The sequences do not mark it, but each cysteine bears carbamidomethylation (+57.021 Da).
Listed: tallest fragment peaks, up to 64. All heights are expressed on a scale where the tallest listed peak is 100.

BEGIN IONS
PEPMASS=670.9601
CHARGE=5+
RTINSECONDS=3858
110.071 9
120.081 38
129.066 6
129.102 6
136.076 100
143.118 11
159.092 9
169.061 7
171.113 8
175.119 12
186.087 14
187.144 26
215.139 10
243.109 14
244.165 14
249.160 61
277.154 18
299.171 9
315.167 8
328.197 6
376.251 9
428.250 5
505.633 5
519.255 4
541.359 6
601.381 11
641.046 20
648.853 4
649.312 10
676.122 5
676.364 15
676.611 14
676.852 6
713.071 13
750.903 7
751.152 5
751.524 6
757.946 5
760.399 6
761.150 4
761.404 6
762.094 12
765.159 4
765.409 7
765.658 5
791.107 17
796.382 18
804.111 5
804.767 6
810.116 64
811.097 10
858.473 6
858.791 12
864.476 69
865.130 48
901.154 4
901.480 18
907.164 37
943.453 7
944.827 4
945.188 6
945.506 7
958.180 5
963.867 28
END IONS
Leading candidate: YLGQGLQYGSFTDLRHPTDLLSHPLPLRR
Probability correct: 0.99
Lower-ranked matches: n/a
Modifications: none
Molecular formula: C152H236N44O42
Matched intensity: 63%
Backbone bonds with an ion: 15 of 28
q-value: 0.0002
Source protein: Protein bassoon (Bsn, O88737)
Order not fixed by the main ion series: Y1-L2, G3-Q4, T12-D13, L14-H16, P17-D19, L20-H23, P24-L25, P26-R28
Peak assignments: 110.07 immonium H; 120.08 immonium F; 136.08 immonium Y; 143.12 internal-LG-CO; 171.11 internal-LG; 175.12 y1; 186.09 internal-GQ; 243.11 internal-GQG; 249.16 a2; 277.15 b2; 299.17 internal-LGQ; 376.25 y6++; 505.63 y13+++; 519.26 b5; 541.36 y4; 601.38 y10++; 641.05 y16+++; 713.07 y18+++; 757.95 y13++; 760.40 b7; 762.09 y19+++; 791.11 y20+++; 810.12 y21+++; 864.48 y22+++; 907.16 y23+++; 963.87 y25+++

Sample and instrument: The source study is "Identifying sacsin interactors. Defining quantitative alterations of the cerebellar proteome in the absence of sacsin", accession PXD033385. Organisms in this study: Homo sapiens and Mus musculus. The sample: strain: C57BL/6; material: cerebellum; genotype: Sacs knockout; extract: whole tissue lysate (8 M urea); method: Orbitrap Exploris 480. Protease for the digest: trypsin. Fragmentation was done with HCD.